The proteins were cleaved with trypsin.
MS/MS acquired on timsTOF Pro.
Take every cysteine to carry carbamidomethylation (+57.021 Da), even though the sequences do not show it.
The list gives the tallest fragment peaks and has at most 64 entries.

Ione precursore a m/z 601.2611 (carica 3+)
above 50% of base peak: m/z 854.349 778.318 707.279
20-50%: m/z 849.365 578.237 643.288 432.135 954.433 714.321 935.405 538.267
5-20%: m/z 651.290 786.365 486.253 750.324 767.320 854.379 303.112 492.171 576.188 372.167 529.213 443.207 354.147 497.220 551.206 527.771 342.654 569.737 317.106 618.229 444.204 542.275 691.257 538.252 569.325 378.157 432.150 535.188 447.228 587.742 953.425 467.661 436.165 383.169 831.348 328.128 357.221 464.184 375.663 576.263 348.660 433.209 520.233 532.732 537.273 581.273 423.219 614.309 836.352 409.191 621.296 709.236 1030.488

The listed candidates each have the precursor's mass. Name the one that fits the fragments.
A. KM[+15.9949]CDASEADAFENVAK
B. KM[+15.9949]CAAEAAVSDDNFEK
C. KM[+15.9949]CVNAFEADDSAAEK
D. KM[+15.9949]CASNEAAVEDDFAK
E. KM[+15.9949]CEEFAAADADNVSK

Choose B, KM[+15.9949]CAAEAAVSDDNFEK.

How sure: high, 99%
Fragment matches: 423.219: y3, 537.273: y4, 767.320: y6, 854.349: y7, 953.425: y8, 436.165: b3, 578.237: b5, 707.279: b6, 354.147: b6 2+, 778.318: b7, 849.365: b8, 520.233: y4-NH3, 836.352: y7-H2O, 935.405: y8-H2O, 372.167: b3-CH4SO, 443.207: b4-CH4SO, 643.288: b6-CH4SO, 714.321: b7-CH4SO, 831.348: b8-H2O, 750.324: a7, 303.112: internal CAA, 432.135: internal SDDN, 432.150: internal CAAE, 492.171: internal DDNF